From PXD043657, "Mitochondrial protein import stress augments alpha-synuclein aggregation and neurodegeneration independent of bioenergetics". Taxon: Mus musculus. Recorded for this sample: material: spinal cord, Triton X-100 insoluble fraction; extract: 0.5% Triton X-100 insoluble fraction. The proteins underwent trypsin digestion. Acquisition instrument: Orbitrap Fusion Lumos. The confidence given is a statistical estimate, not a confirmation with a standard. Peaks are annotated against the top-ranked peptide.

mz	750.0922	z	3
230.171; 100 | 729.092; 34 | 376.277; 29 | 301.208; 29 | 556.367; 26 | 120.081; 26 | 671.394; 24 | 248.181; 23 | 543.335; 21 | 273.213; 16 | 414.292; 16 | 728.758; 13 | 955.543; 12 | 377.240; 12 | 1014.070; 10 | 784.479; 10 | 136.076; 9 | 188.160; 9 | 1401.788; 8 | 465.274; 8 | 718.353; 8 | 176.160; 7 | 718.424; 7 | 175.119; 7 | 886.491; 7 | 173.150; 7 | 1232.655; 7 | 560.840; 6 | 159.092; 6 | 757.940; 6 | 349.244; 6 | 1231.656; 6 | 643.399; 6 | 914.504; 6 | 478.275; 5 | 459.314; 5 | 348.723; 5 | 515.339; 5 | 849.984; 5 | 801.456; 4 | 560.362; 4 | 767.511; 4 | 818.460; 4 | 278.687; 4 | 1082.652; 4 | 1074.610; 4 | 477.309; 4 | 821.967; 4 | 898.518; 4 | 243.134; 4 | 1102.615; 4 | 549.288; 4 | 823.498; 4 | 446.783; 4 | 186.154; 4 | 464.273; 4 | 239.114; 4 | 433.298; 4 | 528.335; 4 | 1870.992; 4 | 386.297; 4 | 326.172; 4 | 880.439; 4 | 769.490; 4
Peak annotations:
376.277 → y1
301.208 → b1
414.292 → b2
543.335 → b3
671.394 → b4
784.479 → b5
898.518 → b6
955.543 → b7
1102.615 → b8
1231.656 → b9
459.314 → y2-64
556.367 → y3-64
769.490 → y5-64
1082.652 → y8-64
273.213 → a1
386.297 → a2
515.339 → a3
643.399 → a4
1074.610 → a8
728.758 → p-64^3
120.081 → immonium F
230.171 → cleaved tag
1232.655 → b9+i
Proposed sequence: [TMT6plex]-ALEQLNGFELAGRPM[Oxidation]K[TMT6plex]
P(correct): 99%
Modified residues: a TMT 6/10/11-plex tag on the N-terminus, oxidation on M15 and a TMT 6/10/11-plex tag on K16
Formula: C94[13C]8H168N24[15N]2O28S
Calculated monoisotopic mass: 2247.2451 Da
Precursor mass error: +4.3 ppm
Share of listed intensity explained: 58%
Taxon: Mus musculus
Neutral mass: 2247.255 Da
Residues the ladder does not order: L10-M15